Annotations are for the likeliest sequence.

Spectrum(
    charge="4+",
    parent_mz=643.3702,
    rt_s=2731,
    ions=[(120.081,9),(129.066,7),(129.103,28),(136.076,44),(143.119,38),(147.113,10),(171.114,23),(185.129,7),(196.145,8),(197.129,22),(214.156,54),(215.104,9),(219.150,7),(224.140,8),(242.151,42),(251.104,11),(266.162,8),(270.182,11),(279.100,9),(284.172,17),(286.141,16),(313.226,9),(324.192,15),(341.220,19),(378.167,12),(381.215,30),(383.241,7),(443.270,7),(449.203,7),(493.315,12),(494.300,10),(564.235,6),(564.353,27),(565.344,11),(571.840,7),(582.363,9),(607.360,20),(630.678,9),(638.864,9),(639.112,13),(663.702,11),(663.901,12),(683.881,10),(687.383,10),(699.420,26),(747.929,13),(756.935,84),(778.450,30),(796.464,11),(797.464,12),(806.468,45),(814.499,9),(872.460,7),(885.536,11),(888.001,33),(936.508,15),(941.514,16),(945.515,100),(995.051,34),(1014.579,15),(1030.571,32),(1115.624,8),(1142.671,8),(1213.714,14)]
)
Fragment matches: 147.113 = y1 +K, 284.172 = y2 +H, 383.241 = y3 +V, 814.499 = y7, 885.536 = y8 +A, 443.270 = y8²⁺, 1014.579 = y9 +E, 1142.671 = y10 +K, 571.840 = y10²⁺, 1213.714 = y11 +A, 607.360 = y11²⁺, 663.901 = y12²⁺ +I, 699.420 = y13²⁺ +A, 756.935 = y14²⁺ +D, 806.468 = y15²⁺ +V, 888.001 = y16²⁺ +Y, 945.515 = y17²⁺ +D, 630.678 = y17³⁺, 995.051 = y18²⁺ +V, 663.702 = y18³⁺, 1030.571 = y19²⁺ +A, 687.383 = y19³⁺, 1115.624 = y21²⁺ +GL, 242.151 = b2 +QI, 341.220 = b3 +V, 582.363 = b6 +GLA, 796.464 = b8 +VD, 129.103 = y1-H2O, 266.162 = y2-H2O, 797.464 = y7-NH3, 747.929 = y14-H2O²⁺, 936.508 = y17-H2O²⁺, 224.140 = b2-H2O, 324.192 = b3-NH3, 381.215 = b4-NH3, 493.315 = b5-H2O, 494.300 = b5-NH3, 564.353 = b6-H2O, 565.344 = b6-NH3, 778.450 = b8-H2O, 941.514 = b9-H2O, 214.156 = a2, 313.226 = a3, 638.864 = precursor-H2O⁴⁺, 639.112 = precursor-NH3⁴⁺, 129.066 = internal AG, 143.119 = internal GL-CO, 171.114 = internal GL, 185.129 = internal LA, 215.104 = internal VD, 251.104 = internal DY-CO, 270.182 = internal IVG, 279.100 = internal DY, 286.141 = internal AVD, 378.167 = internal VDY, 449.203 = internal AVDY, 120.081 = Imm-F, 136.076 = Imm-Y
Top candidate: QIVGLAVDYVDAIAKEAGFKVVHK (prob. 99%)
Error: +9.7 ppm | Bond coverage: 18 of 23 | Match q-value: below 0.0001 | Protein's organism: Nitratidesulfovibrio vulgaris

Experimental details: Species in the dataset: Nitratidesulfovibrio vulgaris str. Hildenborough and Methanococcus maripaludis S2. Conditions of this sample: material: whole cells; medium: CCMA medium, anaerobic, 37 °C; time: stationary phase. The proteins underwent trypsin digestion. Setup: Orbitrap Exploris 480, HCD.